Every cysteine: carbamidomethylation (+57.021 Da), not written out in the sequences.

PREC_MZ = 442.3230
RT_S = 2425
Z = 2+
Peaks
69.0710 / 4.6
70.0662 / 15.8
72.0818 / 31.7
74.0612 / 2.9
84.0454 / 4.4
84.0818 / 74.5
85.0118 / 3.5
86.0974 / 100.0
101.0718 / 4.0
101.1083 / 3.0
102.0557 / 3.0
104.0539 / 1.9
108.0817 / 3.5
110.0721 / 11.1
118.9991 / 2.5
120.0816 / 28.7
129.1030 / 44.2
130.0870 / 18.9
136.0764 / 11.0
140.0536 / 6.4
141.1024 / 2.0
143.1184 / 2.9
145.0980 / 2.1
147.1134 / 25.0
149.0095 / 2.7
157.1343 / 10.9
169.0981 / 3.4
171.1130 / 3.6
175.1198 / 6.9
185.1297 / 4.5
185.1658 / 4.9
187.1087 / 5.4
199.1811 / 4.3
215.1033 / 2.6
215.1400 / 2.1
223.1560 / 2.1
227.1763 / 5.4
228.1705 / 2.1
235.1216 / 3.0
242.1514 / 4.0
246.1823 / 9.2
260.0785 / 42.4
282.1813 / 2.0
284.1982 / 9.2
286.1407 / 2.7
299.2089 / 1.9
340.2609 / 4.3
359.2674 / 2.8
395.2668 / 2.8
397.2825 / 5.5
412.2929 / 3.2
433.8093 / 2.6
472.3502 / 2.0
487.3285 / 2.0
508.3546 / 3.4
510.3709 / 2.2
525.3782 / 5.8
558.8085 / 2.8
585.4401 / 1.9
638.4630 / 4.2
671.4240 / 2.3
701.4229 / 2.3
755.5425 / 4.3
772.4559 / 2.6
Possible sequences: {"KGILLLVK": "high, 99%"}
PTMs: none | Formula: C43H82N10O9 | Error: +5.5 ppm | Source protein: Probable periplasmic serine endoprotease DegP-like (degP, Q1Q2D9) | Position in protein: 490-497 | Organism: Kuenenia stuttgartiensis | Neutral mass: 882.631 Da
Annotation: 72.0818 (Imm-V), 84.0818 (Imm-K-NH3), 86.0974 (Imm-L/I), 101.1083 (a1), 129.1030 (y1-H2O), 130.0870 (y1-NH3), 147.1134 (y1), 169.0981 (b2-NH3), 228.1705 (y2-H2O), 246.1823 (y2), 282.1813 (b3-NH3), 284.1982 (internal-GIL), 299.2089 (b3), 340.2609 (internal-ILL), 359.2674 (y3), 395.2668 (b4-NH3), 397.2825 (internal-GILL), 412.2929 (b4), 433.8093 (p-NH3^2), 472.3502 (y4), 508.3546 (b5-NH3), 525.3782 (b5), 585.4401 (y5), 638.4630 (b6), 755.5425 (y7)

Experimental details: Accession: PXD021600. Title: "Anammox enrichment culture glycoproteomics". The study's record names Candidatus Kuenenia stuttgartensis and Candidatus Brocadia sapporoensis. Sample details: material: enrichment culture biomass. The protease used was trypsin. Instrument = Q Exactive; fragmentation = HCD.